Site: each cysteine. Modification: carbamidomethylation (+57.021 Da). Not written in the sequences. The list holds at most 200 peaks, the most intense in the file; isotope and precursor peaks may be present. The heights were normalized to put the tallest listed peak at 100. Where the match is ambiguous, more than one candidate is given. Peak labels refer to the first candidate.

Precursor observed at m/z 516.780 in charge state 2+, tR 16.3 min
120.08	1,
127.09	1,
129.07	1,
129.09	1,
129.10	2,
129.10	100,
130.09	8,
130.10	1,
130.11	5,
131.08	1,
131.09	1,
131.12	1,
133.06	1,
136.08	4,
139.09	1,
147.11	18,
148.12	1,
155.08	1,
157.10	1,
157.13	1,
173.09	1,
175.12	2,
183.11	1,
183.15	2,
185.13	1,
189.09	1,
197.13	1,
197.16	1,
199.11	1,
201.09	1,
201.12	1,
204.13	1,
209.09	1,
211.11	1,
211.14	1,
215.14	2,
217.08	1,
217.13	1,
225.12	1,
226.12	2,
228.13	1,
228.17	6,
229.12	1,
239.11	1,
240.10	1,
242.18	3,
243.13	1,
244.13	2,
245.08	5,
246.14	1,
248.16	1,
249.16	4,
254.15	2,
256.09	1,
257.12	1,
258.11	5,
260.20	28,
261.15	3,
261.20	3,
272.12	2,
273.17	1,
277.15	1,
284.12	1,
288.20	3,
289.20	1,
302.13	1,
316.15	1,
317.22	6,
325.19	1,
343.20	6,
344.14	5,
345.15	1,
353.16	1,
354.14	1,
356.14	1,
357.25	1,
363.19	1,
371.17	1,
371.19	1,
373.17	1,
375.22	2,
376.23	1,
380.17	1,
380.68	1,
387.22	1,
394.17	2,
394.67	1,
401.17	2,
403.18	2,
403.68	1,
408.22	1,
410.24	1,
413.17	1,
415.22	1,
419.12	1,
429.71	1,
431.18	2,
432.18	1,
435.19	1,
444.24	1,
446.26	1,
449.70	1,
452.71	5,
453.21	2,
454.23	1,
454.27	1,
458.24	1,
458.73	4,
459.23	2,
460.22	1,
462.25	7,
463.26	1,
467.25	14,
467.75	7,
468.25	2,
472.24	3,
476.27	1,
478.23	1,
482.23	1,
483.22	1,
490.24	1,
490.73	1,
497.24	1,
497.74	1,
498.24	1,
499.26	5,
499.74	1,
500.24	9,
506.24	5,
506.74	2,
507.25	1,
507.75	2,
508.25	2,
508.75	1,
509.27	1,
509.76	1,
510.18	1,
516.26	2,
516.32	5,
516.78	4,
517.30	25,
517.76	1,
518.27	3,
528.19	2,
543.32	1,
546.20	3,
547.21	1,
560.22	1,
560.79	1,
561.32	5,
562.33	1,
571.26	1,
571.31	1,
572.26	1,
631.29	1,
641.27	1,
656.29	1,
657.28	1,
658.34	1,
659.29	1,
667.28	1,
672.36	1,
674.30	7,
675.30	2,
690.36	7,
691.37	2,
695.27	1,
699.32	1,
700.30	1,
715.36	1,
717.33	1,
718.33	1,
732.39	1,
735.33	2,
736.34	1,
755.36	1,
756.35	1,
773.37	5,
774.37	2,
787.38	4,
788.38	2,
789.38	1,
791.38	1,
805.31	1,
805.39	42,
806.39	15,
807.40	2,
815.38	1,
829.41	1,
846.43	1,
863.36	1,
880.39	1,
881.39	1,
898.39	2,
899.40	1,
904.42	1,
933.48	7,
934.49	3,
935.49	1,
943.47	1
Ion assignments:
y1	147.11
y2	260.20
y3	375.22
y4	462.25
y5	561.32
y6	690.36
y7	805.39
y8	933.48
y8++	467.25
b2	228.17
b3	343.20
b4	472.24
b5	571.31
b6	658.34
b7	773.37
y1-H2O	129.10
y1-NH3	130.09
y2-H2O	242.18
y4-H2O	444.24
y5-H2O	543.32
y6-H2O	672.36
y7-H2O	787.38
y8-H2O++	458.24
y8-NH3++	458.73
b2-NH3	211.14
b3-H2O	325.19
b4-H2O	454.23
b5-H2O++	277.15
b7-H2O	755.36
precursor++	516.78
int(EV-CO)	201.12
int(EV-H2O)	211.11
int(DE-CO)	217.08
int(EV)	229.12
int(KD)	244.13
int(DE)	245.08
int(VSD-H2O)	284.12
int(VSD)	302.13
int(EVS)	316.15
int(DEV)	344.14
int(KDE)	373.17
int(VSDL)	415.22
int(DEVS)	431.18
y1-H2O 13C	130.11
y1 13C	148.12
y2 13C	261.20
int(DEV) 13C	345.15
y3 13C	376.23
int(DEVS) 13C	432.18
y8-NH3++ 13C	459.23
y4 13C	463.26
y8++ 13C	467.75
y8++ 13C2	468.25
y5 13C	562.33
y6 13C	691.37
b7 13C	774.37
y7 13C	806.39
y7 13C2	807.40
y8 13C	934.49
y8 13C2	935.49
What it could be:
#1 VKDEVSDLK: 0.99
Matched intensity: 62%; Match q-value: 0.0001; Taxon: Mus musculus; Stretches of unproven order: none

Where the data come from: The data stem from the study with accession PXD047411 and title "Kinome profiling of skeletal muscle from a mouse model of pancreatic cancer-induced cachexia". Sample species: Mus musculus. Experimental condition: strain: C57BL/6J; material: quadriceps muscle; extract: multiplexed kinase inhibitor bead enrichment. Protease for the digest: trypsin. The spectra come from Q Exactive HF, and fragmentation was by HCD.